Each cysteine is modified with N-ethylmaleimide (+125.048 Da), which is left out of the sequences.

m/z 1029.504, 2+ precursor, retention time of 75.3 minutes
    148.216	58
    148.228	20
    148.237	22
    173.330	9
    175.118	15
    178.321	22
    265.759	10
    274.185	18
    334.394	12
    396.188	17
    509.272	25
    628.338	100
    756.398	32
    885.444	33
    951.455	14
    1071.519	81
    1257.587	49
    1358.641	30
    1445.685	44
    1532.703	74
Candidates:
* GALGNLSSTWWEQPQEVR (prob. 0.99)
Formula: C91H136N26O29; Matched intensity: 76%; Cleavages seen: 10 of 17; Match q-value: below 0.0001; Observed mass: 2056.993 Da; Specificity: one end was not made by the enzyme; Residues whose order the peaks leave open: G1-L6, P14-E16
Fragment ions:
    148.216	58 unassigned
    148.228	20 unassigned
    148.237	22 unassigned
    173.330	9 unassigned
    175.118	15 y(1)
    178.321	22 unassigned
    265.759	10 unassigned
    274.185	18 y(2)
    334.394	12 unassigned
    396.188	17 b(5)-NH3
    509.272	25 b(6)-NH3
    628.338	100 y(5)
    756.398	32 y(6)
    885.444	33 y(7)
    951.455	14 unassigned
    1071.519	81 y(8)
    1257.587	49 y(9)
    1358.641	30 y(10)
    1445.685	44 y(11)
    1532.703	74 y(12)

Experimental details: The study's record names Yarrowia lipolytica and Rhodotorula toruloides. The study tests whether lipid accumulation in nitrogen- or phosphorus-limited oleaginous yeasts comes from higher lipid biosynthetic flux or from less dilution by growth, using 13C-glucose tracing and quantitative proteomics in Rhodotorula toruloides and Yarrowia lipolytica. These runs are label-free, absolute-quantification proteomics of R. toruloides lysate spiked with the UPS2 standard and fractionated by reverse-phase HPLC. Proteolytic enzyme: trypsin. Fragmented by HCD.